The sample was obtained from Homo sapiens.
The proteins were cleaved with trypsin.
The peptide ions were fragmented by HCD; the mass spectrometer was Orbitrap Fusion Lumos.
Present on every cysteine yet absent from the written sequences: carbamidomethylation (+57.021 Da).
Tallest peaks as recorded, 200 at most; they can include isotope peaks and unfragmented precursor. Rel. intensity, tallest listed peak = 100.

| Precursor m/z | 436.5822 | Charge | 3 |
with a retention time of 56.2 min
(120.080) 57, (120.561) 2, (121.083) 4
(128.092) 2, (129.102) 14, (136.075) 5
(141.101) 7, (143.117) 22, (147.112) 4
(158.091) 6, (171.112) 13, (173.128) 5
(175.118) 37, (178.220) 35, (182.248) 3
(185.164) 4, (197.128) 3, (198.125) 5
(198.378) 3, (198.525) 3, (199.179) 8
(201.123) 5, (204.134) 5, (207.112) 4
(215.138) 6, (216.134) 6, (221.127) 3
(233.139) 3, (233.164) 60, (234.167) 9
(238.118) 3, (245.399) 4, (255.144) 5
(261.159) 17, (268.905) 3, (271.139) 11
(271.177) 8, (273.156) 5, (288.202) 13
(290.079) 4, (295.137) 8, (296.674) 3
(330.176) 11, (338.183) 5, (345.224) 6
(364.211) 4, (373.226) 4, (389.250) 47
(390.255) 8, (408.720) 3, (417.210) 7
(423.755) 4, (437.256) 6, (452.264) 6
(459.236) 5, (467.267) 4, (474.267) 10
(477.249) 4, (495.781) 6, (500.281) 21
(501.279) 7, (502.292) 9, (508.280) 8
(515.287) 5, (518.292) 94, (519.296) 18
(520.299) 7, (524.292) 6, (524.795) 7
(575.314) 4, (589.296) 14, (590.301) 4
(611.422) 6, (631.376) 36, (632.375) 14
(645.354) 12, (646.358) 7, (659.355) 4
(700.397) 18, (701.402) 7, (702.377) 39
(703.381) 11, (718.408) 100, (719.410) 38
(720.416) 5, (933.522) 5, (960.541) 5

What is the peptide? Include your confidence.
- LFSK(gg)SIETLR, confident

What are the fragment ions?
- y6, 718.408
- y4, 518.292
- a2, 233.164
- immonium F, 120.080
- y3, 389.250
- y6 isotope, 719.410
- y1, 175.118
- y5, 631.376
- y4-H2O, 500.281
- y6-H2O, 700.397
- y4 isotope, 519.296
- b2, 261.159
- y5 isotope, 632.375
- y2, 288.202
- b3-H2O, 330.176
- a2 isotope, 234.167
- y2-NH3, 271.177
- y3 isotope, 390.255
- y6-H2O isotope, 701.402
- SK(gg)S internal, 417.210
- y8²⁺ isotope, 524.795
- y4 2nd isotope, 520.299
- TL internal, 215.138
- y1-NH3, 158.091
- y8²⁺, 524.292
- y7, 960.541
- y6 2nd isotope, 720.416
- y8-H2O²⁺, 515.287
- SI-CO internal, 173.128
- SI internal, 201.123
- b5-H2O, 659.355
- immonium F isotope, 121.083
- TL-H2O internal, 197.128

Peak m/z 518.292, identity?
What appears at m/z 518.292 is y4, namely the last 4 residues (ETLR), charge 1+.

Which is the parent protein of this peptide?
SUMO-activating enzyme subunit 2 (UBA2, Q9UBT2), residues 321 to 330.

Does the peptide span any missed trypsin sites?
The peptide contains none.